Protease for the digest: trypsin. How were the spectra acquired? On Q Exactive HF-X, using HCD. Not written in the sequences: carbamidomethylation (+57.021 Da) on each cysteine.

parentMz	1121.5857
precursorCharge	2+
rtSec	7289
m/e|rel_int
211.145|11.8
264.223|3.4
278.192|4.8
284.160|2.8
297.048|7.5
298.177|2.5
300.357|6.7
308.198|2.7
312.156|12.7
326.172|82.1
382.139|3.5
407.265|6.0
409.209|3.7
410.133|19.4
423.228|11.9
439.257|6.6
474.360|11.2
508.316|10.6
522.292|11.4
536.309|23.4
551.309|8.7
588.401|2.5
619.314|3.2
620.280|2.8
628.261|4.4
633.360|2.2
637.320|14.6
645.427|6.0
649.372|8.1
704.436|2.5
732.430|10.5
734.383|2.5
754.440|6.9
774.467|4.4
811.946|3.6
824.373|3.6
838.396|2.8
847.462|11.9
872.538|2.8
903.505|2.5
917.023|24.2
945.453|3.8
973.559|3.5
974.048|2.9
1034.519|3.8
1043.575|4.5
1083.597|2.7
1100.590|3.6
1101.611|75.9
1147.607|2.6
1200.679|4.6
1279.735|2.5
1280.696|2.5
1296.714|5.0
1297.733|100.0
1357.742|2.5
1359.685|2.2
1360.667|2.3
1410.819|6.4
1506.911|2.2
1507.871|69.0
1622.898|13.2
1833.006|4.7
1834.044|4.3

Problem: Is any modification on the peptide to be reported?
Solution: Yes, modified as follows: phosphorylation on S1 and a SILAC label on K20.

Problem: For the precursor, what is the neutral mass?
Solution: 2241.157 Da, i.e. (m/z − 1.00728) × 2.

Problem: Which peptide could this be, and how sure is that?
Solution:
1. S(+79.97)ELPLDPLPVPTEEGNPLLK(+4.03) (very high, 99%)

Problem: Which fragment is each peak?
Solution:
211.145: LP internal
264.223: y_2
297.048: b_2
298.177: VPT internal
308.198: PLP internal
312.156: b_3-98
326.172: PLD internal
382.139: a_3
407.265: PLPV internal
409.209: b_4-98
410.133: b_3
423.228: PLDP internal
439.257: LPLD internal
474.360: y_4
522.292: b_5-98
536.309: PLDPL internal
551.309: y_10^2+
588.401: y_5
628.261: PTEEGN internal
633.360: PLDPLP internal
637.320: b_6-98
645.427: y_6
649.372: y_12^2+
734.383: b_7-98
754.440: y_14^2+
774.467: y_7
811.946: y_15^2+
847.462: b_8-98
903.505: y_8
917.023: y_17^2+
973.559: y_18^2+
1043.575: b_10-98
1083.597: y_10-18
1101.611: y_10
1200.679: y_11
1279.735: y_12-18
1280.696: y_12-17
1297.733: y_12
1410.819: y_13
1507.871: y_14
1622.898: y_15

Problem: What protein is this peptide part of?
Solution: Neutral amino acid transporter B(0) (SLC1A5, Q15758), residues 503 to 522.

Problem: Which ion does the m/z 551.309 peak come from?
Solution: m/z 551.309 is assigned as y_10^2+, that is, the last 10 residues (PTEEGNPLLK), charge 2+.